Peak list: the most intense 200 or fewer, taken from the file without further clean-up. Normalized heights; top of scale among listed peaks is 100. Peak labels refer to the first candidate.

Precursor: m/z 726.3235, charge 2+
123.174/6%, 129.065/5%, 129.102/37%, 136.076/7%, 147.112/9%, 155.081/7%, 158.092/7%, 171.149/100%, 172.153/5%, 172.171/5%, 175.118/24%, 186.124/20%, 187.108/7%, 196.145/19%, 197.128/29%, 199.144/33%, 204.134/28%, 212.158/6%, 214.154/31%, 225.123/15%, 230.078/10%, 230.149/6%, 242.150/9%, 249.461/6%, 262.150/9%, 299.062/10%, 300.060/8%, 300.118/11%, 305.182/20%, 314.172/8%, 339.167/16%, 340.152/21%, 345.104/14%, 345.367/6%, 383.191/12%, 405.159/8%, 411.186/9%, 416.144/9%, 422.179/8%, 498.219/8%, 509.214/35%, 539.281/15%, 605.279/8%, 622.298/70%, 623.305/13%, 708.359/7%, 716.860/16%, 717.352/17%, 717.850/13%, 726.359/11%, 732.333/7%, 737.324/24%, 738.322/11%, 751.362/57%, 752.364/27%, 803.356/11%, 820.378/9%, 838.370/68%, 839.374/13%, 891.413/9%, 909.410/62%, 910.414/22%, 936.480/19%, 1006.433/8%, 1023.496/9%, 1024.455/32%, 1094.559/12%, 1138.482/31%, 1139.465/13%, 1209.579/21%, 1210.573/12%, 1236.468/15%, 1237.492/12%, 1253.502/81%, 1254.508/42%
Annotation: 171.15 (a2), 1253.50 (y11), 622.30 (y5), 838.37 (y7), 909.41 (y8), 1254.51 (y11 M+1), 509.21 (y4), 199.14 (b2), 1138.48 (y10), 175.12 (y1), 737.32 (y6), 910.41 (y8 M+1), 1236.47 (y11-NH3), 345.10 (DND internal), 839.37 (y7 M+1), 623.31 (y5 M+1), 738.32 (y6 M+1), 230.08 (DN internal), 262.15 (y2), 891.41 (y8-H2O), 416.14 (DNDA internal), 411.19 (b4-NH3), 605.28 (y5-NH3), 422.18 (y3), 1006.43 (y9-H2O), 314.17 (b3), 405.16 (y3-NH3), 158.09 (y1-NH3), 172.15 (a2 M+1)
Peptide candidates:
- VVDNDATDLSC[Carbamidomethyl]SR [very strong, 99%]
Modified residues: carbamidomethylation on C11 | Theoretical neutral mass: 1450.6358 Da | Explained intensity: 53% | Bonds covered: 10 of 12 | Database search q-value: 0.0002 | Measured neutral mass: 1450.632 Da | Residues whose order the peaks leave open: N4-D5

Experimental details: The sample was obtained from Arabidopsis thaliana. Sample details: genotype: PRR9:PRR9-GFP transgenic; material: seedlings; treatment: blue light 40 µmol m-2 s-1; time: 5 h blue light from ZT0 (ZT5); medium: MS medium with 3% sucrose; extract: GFP-Trap immunoprecipitation of PRR9-GFP, on-bead trypsin digest. The enzyme used for digestion was trypsin. Instrument: Orbitrap Fusion Lumos (fragmentation by HCD).